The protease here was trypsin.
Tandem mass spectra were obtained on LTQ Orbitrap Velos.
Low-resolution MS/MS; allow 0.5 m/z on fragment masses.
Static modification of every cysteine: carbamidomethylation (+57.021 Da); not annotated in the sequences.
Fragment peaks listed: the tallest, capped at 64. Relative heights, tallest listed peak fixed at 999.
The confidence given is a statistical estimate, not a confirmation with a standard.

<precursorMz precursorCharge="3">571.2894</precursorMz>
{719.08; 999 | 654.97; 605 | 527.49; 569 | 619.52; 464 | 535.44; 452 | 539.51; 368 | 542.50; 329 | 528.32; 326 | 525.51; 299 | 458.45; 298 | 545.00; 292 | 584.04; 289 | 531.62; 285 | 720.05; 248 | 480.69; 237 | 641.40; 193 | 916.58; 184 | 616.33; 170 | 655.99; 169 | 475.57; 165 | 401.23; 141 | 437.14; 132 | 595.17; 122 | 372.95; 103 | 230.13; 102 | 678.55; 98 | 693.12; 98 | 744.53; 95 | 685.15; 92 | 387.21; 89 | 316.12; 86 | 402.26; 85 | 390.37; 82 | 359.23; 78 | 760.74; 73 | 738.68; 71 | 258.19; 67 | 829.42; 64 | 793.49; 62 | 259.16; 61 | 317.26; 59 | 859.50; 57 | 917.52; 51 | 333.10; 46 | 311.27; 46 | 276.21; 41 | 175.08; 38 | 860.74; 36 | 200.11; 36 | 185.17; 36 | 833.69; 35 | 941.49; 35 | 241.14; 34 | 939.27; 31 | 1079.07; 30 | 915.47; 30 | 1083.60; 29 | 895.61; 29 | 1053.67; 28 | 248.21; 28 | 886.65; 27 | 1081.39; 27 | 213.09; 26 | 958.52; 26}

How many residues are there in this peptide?
The peptide is 16 residues long.

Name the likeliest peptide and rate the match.
QFGAAAIHGDKSQPER, near certain, 99%

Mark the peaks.
y14 2+	719.08
y12 2+	654.97
y9 2+	527.49
y11 2+	619.52
y10 2+	584.04
b7-H2O	641.40
y8	916.58
y5	616.33
y3	401.23
y12 3+	437.14
y6 2+	372.95
y6	744.53
b4-NH3	387.21
b3-NH3	316.12
b2-H2O	258.19
y7	859.50
y8 13C	917.52
b3	333.10
b2	276.21
y1	175.08
y9	1053.67
a2	248.21

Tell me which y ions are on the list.
y1, y3, y5, y6, y7, y8, y9, y10, y11, y12 and y14.

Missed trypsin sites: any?
The enzyme failed to cut after K11, giving a count of 1.

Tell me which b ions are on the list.
b2 and b3.

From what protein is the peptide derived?
DEAD-box ATP-dependent RNA helicase 14 (RH14, Q8H136), residues 426 to 441; number of other genes with the same peptide: 3.